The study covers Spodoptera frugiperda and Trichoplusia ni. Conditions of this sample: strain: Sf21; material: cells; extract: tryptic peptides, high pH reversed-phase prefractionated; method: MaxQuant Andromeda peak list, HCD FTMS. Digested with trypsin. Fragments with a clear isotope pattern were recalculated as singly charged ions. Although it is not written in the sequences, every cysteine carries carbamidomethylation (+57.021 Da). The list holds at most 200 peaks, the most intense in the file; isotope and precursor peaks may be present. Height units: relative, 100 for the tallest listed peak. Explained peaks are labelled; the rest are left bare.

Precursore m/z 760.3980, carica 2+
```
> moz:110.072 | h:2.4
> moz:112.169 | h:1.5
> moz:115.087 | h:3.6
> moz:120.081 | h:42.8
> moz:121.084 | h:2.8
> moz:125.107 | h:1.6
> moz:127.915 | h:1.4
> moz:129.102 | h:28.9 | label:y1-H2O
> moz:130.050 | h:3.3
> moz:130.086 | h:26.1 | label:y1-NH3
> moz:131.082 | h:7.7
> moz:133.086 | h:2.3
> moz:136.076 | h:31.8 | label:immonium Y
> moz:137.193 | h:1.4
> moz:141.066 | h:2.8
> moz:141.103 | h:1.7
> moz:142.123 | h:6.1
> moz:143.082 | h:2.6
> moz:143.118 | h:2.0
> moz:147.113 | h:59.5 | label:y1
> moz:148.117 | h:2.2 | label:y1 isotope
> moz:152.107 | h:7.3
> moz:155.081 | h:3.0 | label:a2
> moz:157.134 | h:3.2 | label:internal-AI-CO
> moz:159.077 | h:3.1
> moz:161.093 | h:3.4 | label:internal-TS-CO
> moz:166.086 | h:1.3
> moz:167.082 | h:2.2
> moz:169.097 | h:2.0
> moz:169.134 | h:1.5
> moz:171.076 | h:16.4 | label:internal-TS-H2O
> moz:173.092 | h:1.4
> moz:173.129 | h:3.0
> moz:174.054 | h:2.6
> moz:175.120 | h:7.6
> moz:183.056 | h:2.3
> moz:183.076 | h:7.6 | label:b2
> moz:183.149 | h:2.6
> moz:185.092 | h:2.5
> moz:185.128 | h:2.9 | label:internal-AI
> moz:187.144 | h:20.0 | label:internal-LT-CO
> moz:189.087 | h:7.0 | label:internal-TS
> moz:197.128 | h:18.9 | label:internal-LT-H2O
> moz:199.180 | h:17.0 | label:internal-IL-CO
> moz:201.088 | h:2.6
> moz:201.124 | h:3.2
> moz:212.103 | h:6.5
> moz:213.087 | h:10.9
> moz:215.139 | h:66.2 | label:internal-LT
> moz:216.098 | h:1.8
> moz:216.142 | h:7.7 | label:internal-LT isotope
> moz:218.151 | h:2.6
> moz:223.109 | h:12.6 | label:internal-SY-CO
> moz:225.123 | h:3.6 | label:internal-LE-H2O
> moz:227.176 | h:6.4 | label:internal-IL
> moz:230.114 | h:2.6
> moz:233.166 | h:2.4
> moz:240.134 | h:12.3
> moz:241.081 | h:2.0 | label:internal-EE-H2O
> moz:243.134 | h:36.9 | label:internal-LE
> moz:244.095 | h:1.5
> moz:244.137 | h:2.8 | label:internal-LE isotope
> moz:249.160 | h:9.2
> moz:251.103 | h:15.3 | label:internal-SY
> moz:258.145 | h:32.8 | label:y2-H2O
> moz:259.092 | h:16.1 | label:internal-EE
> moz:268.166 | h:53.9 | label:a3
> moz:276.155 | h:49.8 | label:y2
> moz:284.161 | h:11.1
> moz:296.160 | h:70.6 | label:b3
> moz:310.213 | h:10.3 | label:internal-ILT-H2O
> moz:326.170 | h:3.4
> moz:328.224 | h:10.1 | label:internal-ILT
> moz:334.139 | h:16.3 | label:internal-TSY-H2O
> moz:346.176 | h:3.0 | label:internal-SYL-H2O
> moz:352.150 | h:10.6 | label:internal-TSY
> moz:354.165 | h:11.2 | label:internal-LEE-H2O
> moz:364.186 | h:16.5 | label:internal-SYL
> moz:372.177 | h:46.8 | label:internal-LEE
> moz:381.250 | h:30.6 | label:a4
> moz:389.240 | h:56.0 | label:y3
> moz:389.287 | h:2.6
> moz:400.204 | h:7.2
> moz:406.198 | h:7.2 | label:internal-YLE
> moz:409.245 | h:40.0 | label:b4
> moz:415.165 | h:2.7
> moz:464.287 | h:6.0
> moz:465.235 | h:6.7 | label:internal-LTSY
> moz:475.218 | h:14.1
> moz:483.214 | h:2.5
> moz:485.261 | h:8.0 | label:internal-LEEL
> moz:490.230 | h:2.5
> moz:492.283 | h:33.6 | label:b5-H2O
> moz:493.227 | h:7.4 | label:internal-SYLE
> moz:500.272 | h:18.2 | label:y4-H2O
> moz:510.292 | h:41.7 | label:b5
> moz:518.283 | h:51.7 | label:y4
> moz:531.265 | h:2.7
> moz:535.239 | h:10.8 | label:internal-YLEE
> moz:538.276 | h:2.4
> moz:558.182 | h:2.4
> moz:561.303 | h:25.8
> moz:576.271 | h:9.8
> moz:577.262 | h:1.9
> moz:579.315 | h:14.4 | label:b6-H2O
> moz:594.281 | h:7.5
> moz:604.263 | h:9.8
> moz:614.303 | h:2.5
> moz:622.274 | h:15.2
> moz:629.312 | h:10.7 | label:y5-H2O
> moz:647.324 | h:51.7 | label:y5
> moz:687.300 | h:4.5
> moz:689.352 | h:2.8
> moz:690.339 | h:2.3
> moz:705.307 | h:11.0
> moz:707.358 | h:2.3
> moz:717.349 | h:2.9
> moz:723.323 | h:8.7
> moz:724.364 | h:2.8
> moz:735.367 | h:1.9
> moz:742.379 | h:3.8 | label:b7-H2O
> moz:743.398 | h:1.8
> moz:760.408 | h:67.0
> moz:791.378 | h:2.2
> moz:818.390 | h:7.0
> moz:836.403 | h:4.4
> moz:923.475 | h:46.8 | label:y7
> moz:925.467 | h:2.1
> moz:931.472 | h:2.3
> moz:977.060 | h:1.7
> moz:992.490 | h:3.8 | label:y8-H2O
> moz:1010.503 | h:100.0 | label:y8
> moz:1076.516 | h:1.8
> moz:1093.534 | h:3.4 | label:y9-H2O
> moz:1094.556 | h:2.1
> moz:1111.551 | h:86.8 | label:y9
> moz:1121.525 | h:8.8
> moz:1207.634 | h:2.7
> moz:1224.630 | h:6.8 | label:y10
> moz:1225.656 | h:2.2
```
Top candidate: [Gln->pyro-Glu]-QAILTSYLEELEK, probability 99%
PTMs: cyclisation to pyroglutamate on the N-terminus | Precursor error: -0.2 ppm | Explained intensity: 75% | Backbone bonds with an ion: 10 of 12 | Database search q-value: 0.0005 | Observed mass: 1518.781 Da